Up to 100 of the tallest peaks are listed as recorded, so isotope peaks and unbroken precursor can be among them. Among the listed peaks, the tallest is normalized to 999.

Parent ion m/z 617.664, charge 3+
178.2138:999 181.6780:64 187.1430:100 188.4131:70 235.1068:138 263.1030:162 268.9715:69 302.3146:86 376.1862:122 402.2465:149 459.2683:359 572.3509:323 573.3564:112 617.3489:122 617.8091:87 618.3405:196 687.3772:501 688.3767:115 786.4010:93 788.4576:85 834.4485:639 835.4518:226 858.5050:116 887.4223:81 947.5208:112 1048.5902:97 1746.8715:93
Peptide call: QGK(gg)FEVTIFDLGGGIR (90%)
Modifications: a diglycine remnant of ubiquitin on K3; Elemental formula: C83H131N23O25; Theoretical neutral mass: 1849.9686 Da; Intensity explained: 59%; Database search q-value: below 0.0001; Protein match: ADP-ribosylation factor-like protein 13B (ARL13B, Q3SXY8); Species: Homo sapiens; Measured neutral mass: 1849.970 Da
Interpreted peaks: 235.1068 int(FD-28), 263.1030 int(FD), 376.1862 int(FEV), 402.2465 y4, 459.2683 y5, 572.3509 y6, 573.3564 y6 iso1, 687.3772 y7, 688.3767 y7 iso1, 834.4485 y8, 835.4518 y8 iso1, 887.4223 b7-17, 947.5208 y9, 1048.5902 y10

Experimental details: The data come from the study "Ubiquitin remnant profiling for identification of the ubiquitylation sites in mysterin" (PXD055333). Species of origin: Homo sapiens. Experimental condition: strain: HEK293T; material: cells; genotype: mysterin RING finger and ATPase mutant (H4014N/K2426A/K2775A) overexpression; extract: K-ε-GG ubiquitin remnant peptide enrichment. Protein cleavage by trypsin. Fragment spectra were generated by HCD and measured on Orbitrap Fusion Lumos.